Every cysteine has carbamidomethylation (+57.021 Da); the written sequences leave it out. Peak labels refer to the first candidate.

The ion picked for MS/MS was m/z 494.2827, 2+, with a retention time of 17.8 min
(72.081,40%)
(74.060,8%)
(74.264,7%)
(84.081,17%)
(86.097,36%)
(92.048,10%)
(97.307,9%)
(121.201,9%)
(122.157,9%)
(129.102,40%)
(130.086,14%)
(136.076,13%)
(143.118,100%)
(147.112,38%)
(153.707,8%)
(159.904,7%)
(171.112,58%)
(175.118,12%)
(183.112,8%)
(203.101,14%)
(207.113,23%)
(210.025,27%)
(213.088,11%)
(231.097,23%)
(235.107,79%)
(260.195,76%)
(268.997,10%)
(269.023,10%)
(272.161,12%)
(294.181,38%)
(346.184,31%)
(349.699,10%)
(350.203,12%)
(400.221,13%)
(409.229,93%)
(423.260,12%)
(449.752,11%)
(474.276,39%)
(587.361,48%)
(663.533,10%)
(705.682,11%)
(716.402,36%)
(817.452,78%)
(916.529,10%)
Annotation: 175.118 = y1, 346.184 = y3, 474.276 = y4, 587.361 = y5, 294.181 = y5++, 716.402 = y6, 817.452 = y7, 409.229 = y7++, 171.112 = b2, 272.161 = b3, 349.699 = y6-H2O++, 400.221 = y7-H2O++, 449.752 = y8-H2O++, 143.118 = a2, 203.101 = internal-TE-CO, 213.088 = internal-TE-H2O, 231.097 = internal-TE, 72.081 = imm V, 74.060 = imm T, 84.081 = imm K-NH3, 86.097 = imm L/I
Best hit: AVTEIKNGR [very strong]
Modifications: none
Share of listed intensity explained: 62%
Bond coverage: 6 of 8
Order taken from the database: A1-V2, N7-G8

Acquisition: Enzyme: trypsin. Spectra from Q Exactive, fragmentation method HCD.